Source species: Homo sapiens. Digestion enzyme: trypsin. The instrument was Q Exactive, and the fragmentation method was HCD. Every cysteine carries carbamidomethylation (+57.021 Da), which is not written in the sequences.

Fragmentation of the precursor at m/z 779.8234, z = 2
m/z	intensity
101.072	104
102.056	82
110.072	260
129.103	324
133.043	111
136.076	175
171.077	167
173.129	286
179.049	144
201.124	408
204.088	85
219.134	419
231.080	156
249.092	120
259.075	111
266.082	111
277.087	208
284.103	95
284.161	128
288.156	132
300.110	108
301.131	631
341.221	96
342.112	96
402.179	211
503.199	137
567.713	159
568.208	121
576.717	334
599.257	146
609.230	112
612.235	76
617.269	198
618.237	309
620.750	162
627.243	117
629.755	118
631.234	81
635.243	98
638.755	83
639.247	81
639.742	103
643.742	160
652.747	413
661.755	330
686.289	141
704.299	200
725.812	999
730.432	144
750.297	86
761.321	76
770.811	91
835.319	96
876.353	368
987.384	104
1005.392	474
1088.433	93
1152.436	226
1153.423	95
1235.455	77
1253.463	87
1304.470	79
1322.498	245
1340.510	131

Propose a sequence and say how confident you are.
YHTSQSGDEM[Oxidation]TSLS (prob. 99%)

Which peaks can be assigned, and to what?
imm(Q) 101.07, imm(E) 102.06, imm(H) 110.07, imm(Y) 136.08, y2-H2O 201.12, y2 219.13, internal M[Oxidation]T-H2O 231.08, internal M[Oxidation]T 249.09, internal EM[Oxidation]-H2O 259.08, internal EM[Oxidation] 277.09, y3-H2O 288.16, b2 301.13, b3 402.18, b9^2 503.20, b10-H2O^2 567.71, b10-NH3^2 568.21, b10^2 576.72, b5-H2O 599.26, b5 617.27, b11-H2O^2 618.24, b11^2 627.24, b12-H2O^2 661.76, b6-H2O 686.29, b6 704.30, b7 761.32, precursor-H2O^2 770.81, b8 876.35, b9-H2O 987.38, b9 1005.39, b10-CH4SO 1088.43, b10 1152.44, b11-H2O 1235.46, b11 1253.46, b12-H2O 1322.50, b12 1340.51

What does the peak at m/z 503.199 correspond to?
m/z 503.199 is b9^2: the first 9 residues (YHTSQSGDE), charge 2+.